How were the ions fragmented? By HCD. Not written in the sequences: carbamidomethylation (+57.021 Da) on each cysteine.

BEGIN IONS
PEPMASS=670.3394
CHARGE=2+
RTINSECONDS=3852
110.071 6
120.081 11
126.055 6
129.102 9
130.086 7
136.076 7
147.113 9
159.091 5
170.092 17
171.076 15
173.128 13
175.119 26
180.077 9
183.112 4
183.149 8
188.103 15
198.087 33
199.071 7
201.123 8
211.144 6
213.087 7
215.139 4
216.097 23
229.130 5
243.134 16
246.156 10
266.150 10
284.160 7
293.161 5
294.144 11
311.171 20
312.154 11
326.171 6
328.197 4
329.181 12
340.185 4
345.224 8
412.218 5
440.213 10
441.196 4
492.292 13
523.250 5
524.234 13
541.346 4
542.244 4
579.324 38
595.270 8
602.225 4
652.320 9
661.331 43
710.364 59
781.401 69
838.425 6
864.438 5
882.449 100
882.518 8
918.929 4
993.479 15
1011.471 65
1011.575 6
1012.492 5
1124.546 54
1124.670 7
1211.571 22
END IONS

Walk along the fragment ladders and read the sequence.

Precursor m/z 670.3394, charge 2+, neutral mass 1338.664 Da.

y ions read from the C-terminal end; the starting point is water plus a proton (19.018):
y1 175.119: +156.101 = R
y2 246.156: +71.037 = A
y3 345.224: +99.068 = V
y4 492.292: +147.068 = F
y5 579.324: +87.032 = S
y6 710.364: +131.040 = M
y7 781.401: +71.037 = A
y8 882.449: +101.048 = T
Delta mass, final y ion to intact peptide (MH+): 457.22 = an unread stretch

The b series is read from the N-terminus and starts from a proton (1.007):
b2 216.097: +215.090 = a gap (could be N + T, or Q + S, in either order)
b3 329.181: +113.084 = L/I

From b 329.181, y 882.449 and the neutral mass: 129.05 = E

That gives <215.090>LETAMSFVAR; these steps do not settle the rest. Each L may be isoleucine.

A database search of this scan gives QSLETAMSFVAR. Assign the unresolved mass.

215.090: QS, 215.091 by calculation
Its calculated mass is 1338.660 Da, and the precursor gives 1338.664.

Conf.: almost certain
Peaks accounted for: Imm-F = 120.08, SL-CO internal = 173.13, y1 = 175.12, SL-H2O internal = 183.11, a2 = 188.10, b2-H2O = 198.09, b2-NH3 = 199.07, SL internal = 201.12, LE-CO internal = 215.14, b2 = 216.10, y2-NH3 = 229.13, LE internal = 243.13, y2 = 246.16, b3-H2O = 311.17, b3-NH3 = 312.15, y3-NH3 = 328.20, b3 = 329.18, y3 = 345.22, b4-H2O = 440.21, b4-NH3 = 441.20, y4 = 492.29, b5-NH3 = 542.24, y5 = 579.32, p-H2O++ = 661.33, y6 = 710.36, y7 = 781.40, y8-H2O = 864.44, y8 = 882.45, y9-H2O = 993.48